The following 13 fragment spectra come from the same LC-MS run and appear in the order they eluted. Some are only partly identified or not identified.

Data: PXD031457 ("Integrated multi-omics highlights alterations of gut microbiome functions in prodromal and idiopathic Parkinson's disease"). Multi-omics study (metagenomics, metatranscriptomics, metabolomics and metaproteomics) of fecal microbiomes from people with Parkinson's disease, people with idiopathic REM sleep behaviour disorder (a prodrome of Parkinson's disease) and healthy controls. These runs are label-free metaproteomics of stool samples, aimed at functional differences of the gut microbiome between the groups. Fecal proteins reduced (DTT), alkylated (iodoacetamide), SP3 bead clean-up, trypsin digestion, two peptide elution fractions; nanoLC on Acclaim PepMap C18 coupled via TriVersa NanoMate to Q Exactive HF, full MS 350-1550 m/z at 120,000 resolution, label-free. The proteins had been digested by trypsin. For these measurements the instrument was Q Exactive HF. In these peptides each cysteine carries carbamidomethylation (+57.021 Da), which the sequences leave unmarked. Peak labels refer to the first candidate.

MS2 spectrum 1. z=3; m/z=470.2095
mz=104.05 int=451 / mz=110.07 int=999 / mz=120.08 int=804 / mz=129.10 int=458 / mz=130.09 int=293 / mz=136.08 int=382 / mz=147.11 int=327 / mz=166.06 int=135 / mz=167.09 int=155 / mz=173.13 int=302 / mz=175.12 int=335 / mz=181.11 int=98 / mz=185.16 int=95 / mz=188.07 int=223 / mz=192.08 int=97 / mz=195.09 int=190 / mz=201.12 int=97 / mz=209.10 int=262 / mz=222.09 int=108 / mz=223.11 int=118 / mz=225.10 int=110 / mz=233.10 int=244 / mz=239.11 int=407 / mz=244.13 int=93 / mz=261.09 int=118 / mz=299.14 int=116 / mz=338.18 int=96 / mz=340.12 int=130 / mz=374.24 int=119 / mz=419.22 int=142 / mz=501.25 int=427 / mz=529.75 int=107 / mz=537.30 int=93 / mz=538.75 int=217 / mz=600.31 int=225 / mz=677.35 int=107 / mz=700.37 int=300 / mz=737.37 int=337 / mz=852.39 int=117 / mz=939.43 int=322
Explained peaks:
y1: 175.12
y2: 338.18
y3: 501.25
y4: 600.31
y5: 737.37
y6: 852.39
y7: 939.43
y8^2+: 538.75
b2: 261.09
y8-H2O^2+: 529.75
a2: 233.10
internal AH-CO: 181.11
internal AH: 209.10
internal HS: 225.10
internal HSD: 340.12
immonium M: 104.05
immonium H: 110.07
immonium Y: 136.08
Top hit: MEAHSDHVYYR as its M+1 isotope - 0.99
Measured neutral mass: 1407.607 Da (M+1 peak); Residues whose order the peaks leave open: M1-E2

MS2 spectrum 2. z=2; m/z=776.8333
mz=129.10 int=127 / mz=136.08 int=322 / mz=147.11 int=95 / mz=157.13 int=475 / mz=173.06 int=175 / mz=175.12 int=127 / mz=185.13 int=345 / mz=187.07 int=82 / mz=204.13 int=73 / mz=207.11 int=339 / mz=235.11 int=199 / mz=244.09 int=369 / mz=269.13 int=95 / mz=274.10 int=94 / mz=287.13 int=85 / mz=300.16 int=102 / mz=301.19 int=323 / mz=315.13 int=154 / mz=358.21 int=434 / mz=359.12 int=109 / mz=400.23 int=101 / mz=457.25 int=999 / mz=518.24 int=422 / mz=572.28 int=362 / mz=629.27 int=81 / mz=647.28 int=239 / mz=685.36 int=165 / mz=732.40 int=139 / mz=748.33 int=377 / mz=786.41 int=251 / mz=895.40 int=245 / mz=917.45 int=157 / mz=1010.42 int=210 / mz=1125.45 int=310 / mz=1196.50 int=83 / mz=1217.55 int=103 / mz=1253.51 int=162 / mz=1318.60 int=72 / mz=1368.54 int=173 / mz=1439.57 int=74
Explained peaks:
y1: 147.11
y2: 204.13
y3: 301.19
y4: 358.21
y5: 518.24
y6: 647.28
y7: 748.33
y8: 895.40
y9: 1010.42
y10: 1125.45
y12: 1253.51
y13: 1368.54
y14: 1439.57
b2: 185.13
b3: 300.16
y1-H2O: 129.10
y6-H2O: 629.27
a2: 157.13
internal DG: 173.06
internal AD: 187.07
internal ADG: 244.09
internal ADGA: 315.13
internal DGAD: 359.12
Top hit: IADGADDFTECGPGK - 0.99
Measured neutral mass: 1551.652 Da; Residues whose order the peaks leave open: G4-A5

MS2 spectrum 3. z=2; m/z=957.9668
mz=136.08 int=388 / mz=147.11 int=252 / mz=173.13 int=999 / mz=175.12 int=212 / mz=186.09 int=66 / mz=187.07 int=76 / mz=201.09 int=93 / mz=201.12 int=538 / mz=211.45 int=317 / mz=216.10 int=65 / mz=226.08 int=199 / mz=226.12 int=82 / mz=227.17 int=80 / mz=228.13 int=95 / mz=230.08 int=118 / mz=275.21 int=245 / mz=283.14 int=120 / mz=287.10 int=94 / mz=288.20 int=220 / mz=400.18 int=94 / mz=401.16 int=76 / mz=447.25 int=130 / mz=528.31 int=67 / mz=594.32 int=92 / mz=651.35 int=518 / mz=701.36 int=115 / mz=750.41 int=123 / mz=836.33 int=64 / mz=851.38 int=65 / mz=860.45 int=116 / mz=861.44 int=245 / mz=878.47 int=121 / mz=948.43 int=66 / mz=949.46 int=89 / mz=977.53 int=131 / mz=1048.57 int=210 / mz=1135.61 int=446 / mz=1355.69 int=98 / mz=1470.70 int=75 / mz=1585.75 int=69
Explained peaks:
y1: 147.11
y2: 275.21
y4: 447.25
y5: 594.32
y6: 651.35
y7: 750.41
y8: 878.47
y9: 977.53
y10: 1048.57
y11: 1135.61
y13: 1355.69
y14: 1470.70
b2: 201.12
y8-H2O: 860.45
y8-NH3: 861.44
a2: 173.13
internal VQ: 228.13
internal ND: 230.08
internal NDG: 287.10
immonium Y: 136.08
Top hit: TVENDGYSAVQVGFGDKK as its M+1 isotope - 0.98
Measured neutral mass: 1913.919 Da (M+1 peak); Residues whose order the peaks leave open: T1-V2, E3-N4, G6-Y7, G15-D16

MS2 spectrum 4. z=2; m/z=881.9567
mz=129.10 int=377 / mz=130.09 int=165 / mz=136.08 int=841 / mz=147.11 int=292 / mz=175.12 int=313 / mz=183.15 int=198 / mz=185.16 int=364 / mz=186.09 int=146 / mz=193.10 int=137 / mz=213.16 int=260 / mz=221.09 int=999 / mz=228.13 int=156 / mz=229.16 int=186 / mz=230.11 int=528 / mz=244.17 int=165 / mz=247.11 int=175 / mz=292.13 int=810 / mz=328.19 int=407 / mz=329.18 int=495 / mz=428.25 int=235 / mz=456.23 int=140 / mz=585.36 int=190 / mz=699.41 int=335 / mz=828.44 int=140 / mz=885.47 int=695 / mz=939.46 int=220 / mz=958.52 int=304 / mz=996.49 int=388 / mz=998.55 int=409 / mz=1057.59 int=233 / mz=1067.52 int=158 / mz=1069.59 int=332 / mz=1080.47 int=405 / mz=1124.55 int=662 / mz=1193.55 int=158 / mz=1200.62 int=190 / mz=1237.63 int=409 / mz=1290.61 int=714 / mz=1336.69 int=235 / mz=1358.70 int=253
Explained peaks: no assignments
Top hit: unassigned
Measured neutral mass: 1761.899 Da

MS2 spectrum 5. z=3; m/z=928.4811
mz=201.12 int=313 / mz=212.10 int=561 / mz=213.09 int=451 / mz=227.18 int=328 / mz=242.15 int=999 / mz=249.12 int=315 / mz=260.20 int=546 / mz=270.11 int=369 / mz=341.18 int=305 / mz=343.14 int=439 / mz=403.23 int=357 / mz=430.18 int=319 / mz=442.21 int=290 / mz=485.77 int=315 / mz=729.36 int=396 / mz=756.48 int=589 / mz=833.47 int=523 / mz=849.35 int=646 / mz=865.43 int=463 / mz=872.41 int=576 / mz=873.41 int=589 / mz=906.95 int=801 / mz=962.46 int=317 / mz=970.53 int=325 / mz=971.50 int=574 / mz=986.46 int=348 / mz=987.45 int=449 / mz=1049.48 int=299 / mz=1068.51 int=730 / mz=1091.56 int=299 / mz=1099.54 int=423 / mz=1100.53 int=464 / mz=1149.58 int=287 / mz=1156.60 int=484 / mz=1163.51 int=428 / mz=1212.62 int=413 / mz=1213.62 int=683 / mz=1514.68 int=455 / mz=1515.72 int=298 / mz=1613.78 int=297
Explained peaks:
y2: 260.20
y9: 833.47
y12: 1156.60
b6: 729.36
b8: 970.53
b8^2+: 485.77
b16^2+: 906.95
Top hit: VSWENIIKPDETLTGEHGSTATGVIK as its M+1 isotope - 0.60
Measured neutral mass: 2782.421 Da (M+1 peak)

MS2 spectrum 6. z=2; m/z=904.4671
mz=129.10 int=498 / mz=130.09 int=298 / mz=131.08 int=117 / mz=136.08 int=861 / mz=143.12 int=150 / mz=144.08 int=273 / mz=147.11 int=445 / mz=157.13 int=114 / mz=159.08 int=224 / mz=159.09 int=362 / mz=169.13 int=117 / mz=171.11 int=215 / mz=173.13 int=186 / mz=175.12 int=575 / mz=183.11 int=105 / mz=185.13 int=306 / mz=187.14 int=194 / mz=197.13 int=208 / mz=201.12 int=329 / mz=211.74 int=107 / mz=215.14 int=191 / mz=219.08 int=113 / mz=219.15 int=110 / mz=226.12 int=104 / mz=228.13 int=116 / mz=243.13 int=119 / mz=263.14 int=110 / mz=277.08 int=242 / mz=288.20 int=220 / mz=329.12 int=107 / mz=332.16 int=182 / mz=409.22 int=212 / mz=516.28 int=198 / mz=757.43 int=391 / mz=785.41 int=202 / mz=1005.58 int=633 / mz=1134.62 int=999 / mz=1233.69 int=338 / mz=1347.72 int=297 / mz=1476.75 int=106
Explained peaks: no assignments
Top hit: unidentified
Measured neutral mass: 1806.920 Da

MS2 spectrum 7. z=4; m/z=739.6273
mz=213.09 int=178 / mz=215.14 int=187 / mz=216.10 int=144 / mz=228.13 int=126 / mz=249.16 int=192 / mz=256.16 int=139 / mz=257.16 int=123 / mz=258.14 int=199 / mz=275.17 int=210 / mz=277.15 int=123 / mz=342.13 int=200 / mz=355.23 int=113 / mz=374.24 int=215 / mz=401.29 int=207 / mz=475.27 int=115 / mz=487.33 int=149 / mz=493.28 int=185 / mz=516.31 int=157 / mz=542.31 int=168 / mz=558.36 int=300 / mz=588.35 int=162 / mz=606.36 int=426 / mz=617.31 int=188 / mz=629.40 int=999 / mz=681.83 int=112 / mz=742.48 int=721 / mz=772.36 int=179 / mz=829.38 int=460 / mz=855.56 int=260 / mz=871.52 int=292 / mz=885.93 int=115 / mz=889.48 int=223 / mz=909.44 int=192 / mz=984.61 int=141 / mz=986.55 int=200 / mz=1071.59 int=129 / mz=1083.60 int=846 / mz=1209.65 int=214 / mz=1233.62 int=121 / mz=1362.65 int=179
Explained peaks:
y3: 401.29
y4: 516.31
y5: 629.40
y6: 742.48
y7: 871.52
y8: 986.55
y9: 1083.60
y9^2+: 542.31
b2: 216.10
b8: 909.44
b14^2+: 772.36
b15^2+: 829.38
b16^2+: 885.93
internal PD: 213.09
internal TL: 215.14
internal VQ: 228.13
internal PDE: 342.13
Top hit: NTLHESVQPHGDLDNLTPDEIIDIIR as its M+1 isotope - 0.90
Measured neutral mass: 2954.480 Da (M+1 peak); Residues whose order the peaks leave open: N1-T2, L3-Q8, P9-D14, I24-R26

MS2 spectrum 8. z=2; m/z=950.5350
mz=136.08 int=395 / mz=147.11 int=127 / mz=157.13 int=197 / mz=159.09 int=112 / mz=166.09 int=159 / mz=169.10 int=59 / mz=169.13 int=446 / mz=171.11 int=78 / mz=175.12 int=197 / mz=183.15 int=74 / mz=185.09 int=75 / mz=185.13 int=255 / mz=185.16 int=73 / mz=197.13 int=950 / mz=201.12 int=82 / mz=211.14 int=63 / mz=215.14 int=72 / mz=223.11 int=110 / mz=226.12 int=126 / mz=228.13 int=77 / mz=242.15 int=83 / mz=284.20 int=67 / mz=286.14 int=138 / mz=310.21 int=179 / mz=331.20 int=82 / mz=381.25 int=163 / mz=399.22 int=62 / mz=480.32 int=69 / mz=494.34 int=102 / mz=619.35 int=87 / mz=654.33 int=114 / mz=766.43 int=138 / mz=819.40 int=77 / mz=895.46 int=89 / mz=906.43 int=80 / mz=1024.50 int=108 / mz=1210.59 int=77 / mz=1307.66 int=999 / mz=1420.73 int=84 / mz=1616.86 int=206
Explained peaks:
y1: 175.12
y5: 619.35
y6: 766.43
y7: 895.46
y8: 1024.50
b2: 185.13
b3: 284.20
b4: 381.25
b5: 480.32
a2: 157.13
internal LVP: 310.21
immonium Y: 136.08
Top hit: ALVPVLPSPEEFPYAIR as its M+2 isotope - 0.90
Measured neutral mass: 1899.055 Da (M+2 peak); Residues whose order the peaks leave open: A1-L2, L6-P9, P13-I16

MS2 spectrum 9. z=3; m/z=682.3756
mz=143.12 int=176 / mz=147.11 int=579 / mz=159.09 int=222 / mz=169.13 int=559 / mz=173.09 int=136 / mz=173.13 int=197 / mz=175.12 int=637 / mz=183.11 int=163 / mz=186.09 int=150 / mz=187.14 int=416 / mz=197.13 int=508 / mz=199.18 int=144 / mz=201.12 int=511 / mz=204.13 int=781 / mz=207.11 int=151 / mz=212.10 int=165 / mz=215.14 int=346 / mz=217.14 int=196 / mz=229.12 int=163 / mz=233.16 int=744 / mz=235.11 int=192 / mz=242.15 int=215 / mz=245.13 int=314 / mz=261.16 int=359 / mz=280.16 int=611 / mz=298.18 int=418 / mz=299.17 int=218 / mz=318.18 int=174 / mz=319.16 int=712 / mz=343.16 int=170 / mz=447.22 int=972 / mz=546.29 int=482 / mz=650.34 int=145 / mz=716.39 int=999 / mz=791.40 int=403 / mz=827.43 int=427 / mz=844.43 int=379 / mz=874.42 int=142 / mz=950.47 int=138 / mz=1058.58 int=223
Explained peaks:
y1: 147.11
y2: 204.13
y3: 319.16
y5: 447.22
y6: 546.29
y8: 716.39
y11: 1058.58
b2: 261.16
b3: 318.18
b8: 791.40
y9-NH3: 827.43
a2: 233.16
internal PV-CO: 169.13
internal TA: 173.09
internal VT-CO: 173.13
internal VT-H2O: 183.11
internal QG: 186.09
internal TL-CO: 187.14
internal PV: 197.13
internal VT: 201.12
internal TL: 215.14
internal LQ: 242.15
internal PVT-H2O: 280.16
internal PVT: 298.18
internal LQG: 299.17
internal VGAN[+0.9840]: 343.16
Top hit: IFGMTAGLPVTLQGLVGAN[+0.9840]GK - 0.99
Measured neutral mass: 2044.105 Da; Residues whose order the peaks leave open: I1-F2, M4-L8, P9-V10, T11-Q13, G14-L15, G17-A18

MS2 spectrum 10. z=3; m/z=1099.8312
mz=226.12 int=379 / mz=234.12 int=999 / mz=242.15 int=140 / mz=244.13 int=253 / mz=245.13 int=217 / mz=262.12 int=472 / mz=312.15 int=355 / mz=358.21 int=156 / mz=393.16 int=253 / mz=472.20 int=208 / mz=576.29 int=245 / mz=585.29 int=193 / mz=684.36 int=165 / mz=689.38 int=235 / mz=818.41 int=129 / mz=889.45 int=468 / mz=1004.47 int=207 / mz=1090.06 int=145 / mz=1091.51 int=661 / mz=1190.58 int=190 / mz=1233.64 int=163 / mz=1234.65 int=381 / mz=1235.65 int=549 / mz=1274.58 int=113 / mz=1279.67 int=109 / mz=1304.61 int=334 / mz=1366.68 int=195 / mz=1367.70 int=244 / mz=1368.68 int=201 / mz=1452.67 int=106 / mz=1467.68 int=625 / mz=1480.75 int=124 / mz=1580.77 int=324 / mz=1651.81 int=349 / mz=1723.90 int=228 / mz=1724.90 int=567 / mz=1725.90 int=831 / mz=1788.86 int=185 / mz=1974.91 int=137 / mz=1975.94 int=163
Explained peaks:
y4: 576.29
y5: 689.38
y6: 818.41
y7: 889.45
y8: 1004.47
y9: 1091.51
y10: 1190.58
y11: 1304.61
y12: 1467.68
y13: 1580.77
y14: 1651.81
y15: 1788.86
y16: 1974.91
y24^2+: 1452.67
b2: 262.12
b3: 393.16
a2: 234.12
Top hit: NFMNDQSNEEIWHAIYNVSDAEIWNTR as its M+1 isotope - 0.98
Measured neutral mass: 3296.472 Da (M+1 peak); Residues whose order the peaks leave open: N1-F2, N4-I11, W24-R27

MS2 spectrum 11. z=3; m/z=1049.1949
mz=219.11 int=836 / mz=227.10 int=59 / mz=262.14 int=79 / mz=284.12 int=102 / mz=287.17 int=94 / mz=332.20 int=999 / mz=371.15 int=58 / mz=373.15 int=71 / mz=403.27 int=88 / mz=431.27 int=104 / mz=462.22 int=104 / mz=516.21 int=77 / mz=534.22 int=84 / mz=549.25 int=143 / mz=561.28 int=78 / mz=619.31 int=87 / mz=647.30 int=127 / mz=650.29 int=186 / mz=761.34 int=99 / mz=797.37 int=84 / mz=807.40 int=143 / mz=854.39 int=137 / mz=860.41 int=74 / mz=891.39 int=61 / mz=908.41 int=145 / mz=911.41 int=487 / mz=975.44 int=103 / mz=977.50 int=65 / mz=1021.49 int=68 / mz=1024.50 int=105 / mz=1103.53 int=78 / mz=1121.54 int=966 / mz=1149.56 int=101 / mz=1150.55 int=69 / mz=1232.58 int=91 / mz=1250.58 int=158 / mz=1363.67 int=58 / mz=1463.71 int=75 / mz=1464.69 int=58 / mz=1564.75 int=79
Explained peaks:
y2: 262.14
y4: 462.22
y5: 549.25
y6: 650.29
y7: 797.37
y8: 854.39
y9: 911.41
y10: 1024.50
y11: 1121.54
y11^2+: 561.28
y12: 1250.58
y13: 1363.67
y15: 1564.75
b2: 219.11
b3: 332.20
b4: 431.27
y11-H2O: 1103.53
y12-H2O: 1232.58
a4: 403.27
internal PE: 227.10
internal PEG: 284.12
internal PEGSY: 534.22
internal PEGSYI: 647.30
Top hit: AFLVPEGSYINFLQSNLEPIGGFTSAEDK as its M+2 isotope - 0.98
Measured neutral mass: 3144.563 Da (M+2 peak); Residues whose order the peaks leave open: A1-F2, P5-Q14, S15-N16, A26-E27, D28-K29

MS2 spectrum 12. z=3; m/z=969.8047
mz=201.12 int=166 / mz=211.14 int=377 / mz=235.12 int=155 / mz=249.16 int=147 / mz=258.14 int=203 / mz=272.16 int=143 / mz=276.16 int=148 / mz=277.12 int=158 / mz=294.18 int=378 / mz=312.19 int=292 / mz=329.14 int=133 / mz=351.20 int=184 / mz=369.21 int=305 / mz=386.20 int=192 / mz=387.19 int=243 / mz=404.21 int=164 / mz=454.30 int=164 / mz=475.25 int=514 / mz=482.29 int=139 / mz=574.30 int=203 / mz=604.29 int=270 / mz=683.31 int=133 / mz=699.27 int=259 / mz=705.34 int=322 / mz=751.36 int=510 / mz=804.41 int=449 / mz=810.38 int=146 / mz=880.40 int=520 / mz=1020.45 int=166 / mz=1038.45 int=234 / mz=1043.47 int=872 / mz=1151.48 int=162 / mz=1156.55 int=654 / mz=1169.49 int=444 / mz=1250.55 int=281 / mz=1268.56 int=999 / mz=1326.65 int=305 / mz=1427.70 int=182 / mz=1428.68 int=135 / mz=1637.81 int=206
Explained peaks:
y2: 276.16
y3: 404.21
y4: 475.25
y5: 604.29
y6: 751.36
y7: 880.40
y8: 1043.47
y9: 1156.55
y11: 1326.65
y12: 1427.70
b6: 699.27
b9: 1038.45
b10: 1169.49
b11: 1268.56
b12^2+: 683.31
y2-H2O: 258.14
y3-H2O: 386.20
y3-NH3: 387.19
b9-H2O: 1020.45
b10-H2O: 1151.48
b11-H2O: 1250.55
internal PL: 211.14
internal PH: 235.12
internal LTG: 272.16
internal EF: 277.12
internal PLT-H2O: 294.18
internal PLT: 312.19
internal EAQ: 329.14
internal PLTG: 369.21
internal PLTGI: 482.29
internal PHPEI: 574.30
internal PHPEIM: 705.34
Top hit: EGYDPHPEIMVPLTGILYEFEAQEK as its M+2 isotope - 0.99
Measured neutral mass: 2906.392 Da (M+2 peak); Residues whose order the peaks leave open: E1-H6, P7-I9, G15-I16, E24-K25

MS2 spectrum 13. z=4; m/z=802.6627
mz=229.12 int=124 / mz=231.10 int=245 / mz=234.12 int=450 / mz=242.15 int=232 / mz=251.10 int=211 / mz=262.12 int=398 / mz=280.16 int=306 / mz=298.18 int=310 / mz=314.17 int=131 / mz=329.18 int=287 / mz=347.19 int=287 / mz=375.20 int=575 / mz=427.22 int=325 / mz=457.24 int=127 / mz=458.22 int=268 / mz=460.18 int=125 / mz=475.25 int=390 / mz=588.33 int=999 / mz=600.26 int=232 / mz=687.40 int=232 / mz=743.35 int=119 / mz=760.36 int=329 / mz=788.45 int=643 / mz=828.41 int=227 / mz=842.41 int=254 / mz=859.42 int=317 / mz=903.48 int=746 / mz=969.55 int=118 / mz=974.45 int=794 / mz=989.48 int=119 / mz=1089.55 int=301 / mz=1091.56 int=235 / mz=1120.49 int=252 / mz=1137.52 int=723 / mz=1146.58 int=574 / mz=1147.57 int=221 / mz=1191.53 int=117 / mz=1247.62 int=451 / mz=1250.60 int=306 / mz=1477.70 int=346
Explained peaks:
y3: 347.19
y4: 475.25
y5: 588.33
y6: 687.40
y7: 788.45
y8: 903.48
y9: 1089.55
y10: 1146.58
y11: 1247.62
y13: 1477.70
b2: 262.12
b3: 375.20
b6: 760.36
b7: 859.42
b8: 974.45
b9: 1137.52
b10: 1250.60
y3-H2O: 329.18
y4-H2O: 457.24
y4-NH3: 458.22
y15-H2O^2+: 828.41
b7-NH3: 842.41
b9-NH3: 1120.49
a2: 234.12
internal EV: 229.12
internal TE: 231.10
internal IQ: 242.15
internal PVT-H2O: 280.16
internal PVT: 298.18
internal PVTE: 427.22
internal TGWD: 460.18
Top hit: NFIQQEVDYIVLAPVTETGWDTVLQEAK as its M+1 isotope - 0.99
Measured neutral mass: 3206.622 Da (M+1 peak); Residues whose order the peaks leave open: N1-F2, Q4-E6, V11-V15, T16-E17, E26-K28